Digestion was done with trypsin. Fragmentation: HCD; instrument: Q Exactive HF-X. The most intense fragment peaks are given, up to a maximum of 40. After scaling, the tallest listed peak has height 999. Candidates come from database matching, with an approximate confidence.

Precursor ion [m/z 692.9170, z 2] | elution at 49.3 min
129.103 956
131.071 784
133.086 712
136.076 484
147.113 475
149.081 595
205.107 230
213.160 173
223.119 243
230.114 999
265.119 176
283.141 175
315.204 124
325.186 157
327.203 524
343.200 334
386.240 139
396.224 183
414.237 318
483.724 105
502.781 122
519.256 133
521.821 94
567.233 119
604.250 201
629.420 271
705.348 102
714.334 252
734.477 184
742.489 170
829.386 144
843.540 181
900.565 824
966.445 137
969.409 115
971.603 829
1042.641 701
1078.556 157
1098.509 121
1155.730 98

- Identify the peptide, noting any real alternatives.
  SAALAAGTIAAIAKR [99%]

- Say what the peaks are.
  {"b3": 230.114, "a4": 315.204, "b4-H2O": 325.186, "AALA internal": 327.203, "b4": 343.200, "a5": 386.240, "b5-H2O": 396.224, "b5": 414.237, "y11^2+": 521.821, "y6": 629.420, "y7": 742.489, "y8": 843.540, "y9": 900.565, "y10": 971.603, "y11": 1042.641, "y12": 1155.730}

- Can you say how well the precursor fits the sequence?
  The error is -0.3 ppm relative to the theoretical m/z of 692.9172.

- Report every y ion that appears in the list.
  y6, y7, y8, y9, y10, y11 and y12.

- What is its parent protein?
  Phosphotransferase (PF3D7_0624000, C6KT76), residues 406 to 420.

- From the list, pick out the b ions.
  b3, b4 and b5.